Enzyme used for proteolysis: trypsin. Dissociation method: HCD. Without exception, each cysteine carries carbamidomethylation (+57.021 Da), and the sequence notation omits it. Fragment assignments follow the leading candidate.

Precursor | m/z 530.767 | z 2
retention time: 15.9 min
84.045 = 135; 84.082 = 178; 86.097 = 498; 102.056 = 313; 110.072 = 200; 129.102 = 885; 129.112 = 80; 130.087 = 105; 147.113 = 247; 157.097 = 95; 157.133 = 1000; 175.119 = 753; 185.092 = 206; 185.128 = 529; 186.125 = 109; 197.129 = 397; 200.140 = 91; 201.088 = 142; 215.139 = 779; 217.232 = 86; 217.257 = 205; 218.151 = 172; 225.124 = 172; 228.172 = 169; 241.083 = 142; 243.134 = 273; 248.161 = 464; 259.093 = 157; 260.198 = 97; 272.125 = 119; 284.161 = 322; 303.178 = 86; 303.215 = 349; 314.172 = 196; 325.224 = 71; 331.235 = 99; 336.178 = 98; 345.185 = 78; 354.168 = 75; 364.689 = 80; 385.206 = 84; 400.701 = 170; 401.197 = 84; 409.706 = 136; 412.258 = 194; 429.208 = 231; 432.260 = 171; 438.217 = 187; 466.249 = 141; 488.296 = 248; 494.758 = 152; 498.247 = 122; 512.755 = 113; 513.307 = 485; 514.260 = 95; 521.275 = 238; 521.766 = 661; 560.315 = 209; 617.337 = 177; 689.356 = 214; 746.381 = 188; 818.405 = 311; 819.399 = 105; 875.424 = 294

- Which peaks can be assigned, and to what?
  175.119: y1 +R
303.215: y2 +K
432.260: y3 +E
560.315: y4 +Q
689.356: y5 +E
345.185: y5(2+)
818.405: y6 +E
409.706: y6(2+)
466.249: y7(2+) +L
243.134: b2 +EL
336.178: y5-H2O(2+)
400.701: y6-H2O(2+)
401.197: y6-NH3(2+)
225.124: b2-H2O
354.168: b3-H2O
102.056: a1
215.139: a2
521.766: prec-H2O(2+)
84.045: Imm-E-H2O
84.082: Imm-K-NH3
86.097: Imm-L/I
129.112: Imm-R

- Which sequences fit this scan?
  ELEEQEKR
Certainty: 99%
Competing matches: none in contention